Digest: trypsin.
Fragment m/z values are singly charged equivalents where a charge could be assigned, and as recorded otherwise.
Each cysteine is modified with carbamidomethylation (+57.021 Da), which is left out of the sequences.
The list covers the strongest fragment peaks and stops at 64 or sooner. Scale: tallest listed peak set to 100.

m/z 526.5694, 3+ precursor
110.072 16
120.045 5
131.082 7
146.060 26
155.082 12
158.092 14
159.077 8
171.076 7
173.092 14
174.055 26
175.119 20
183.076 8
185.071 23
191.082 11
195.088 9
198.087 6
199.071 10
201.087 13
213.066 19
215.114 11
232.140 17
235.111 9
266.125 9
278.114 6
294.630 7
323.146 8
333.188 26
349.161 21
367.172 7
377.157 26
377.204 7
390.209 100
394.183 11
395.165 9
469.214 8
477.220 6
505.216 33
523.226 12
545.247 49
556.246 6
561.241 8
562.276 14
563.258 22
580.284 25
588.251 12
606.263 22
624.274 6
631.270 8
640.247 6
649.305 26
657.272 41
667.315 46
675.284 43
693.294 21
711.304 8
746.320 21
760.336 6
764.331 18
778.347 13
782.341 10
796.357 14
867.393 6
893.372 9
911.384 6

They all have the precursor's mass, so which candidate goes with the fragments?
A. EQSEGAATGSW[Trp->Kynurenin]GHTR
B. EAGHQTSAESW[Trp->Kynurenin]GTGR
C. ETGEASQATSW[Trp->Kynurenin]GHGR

Answer: B

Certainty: 90%
Ions assigned: 175.119 y1, 232.140 y2, 333.188 y3, 390.209 y4, 580.284 y5, 667.315 y6, 796.357 y7, 867.393 y8, 201.087 b2, 395.165 b4, 198.087 b4^2+, 523.226 b5, 624.274 b6, 711.304 b7, 782.341 b8, 911.384 b9, 158.092 y1-NH3, 215.114 y2-NH3, 562.276 y5-H2O, 563.258 y5-NH3, 649.305 y6-H2O, 778.347 y7-H2O, 183.076 b2-H2O, 377.157 b4-H2O, 505.216 b5-H2O, 606.263 b6-H2O, 693.294 b7-H2O, 764.331 b8-H2O, 893.372 b9-H2O, 173.092 a2, 367.172 a4, 131.082 int. SA-CO, 159.077 int. SA, 195.088 int. GH, 266.125 int. HQ, 278.114 int. SW[Trp->Kynurenin], 323.146 int. GHQ, 394.183 int. AGHQ, 110.072 H immonium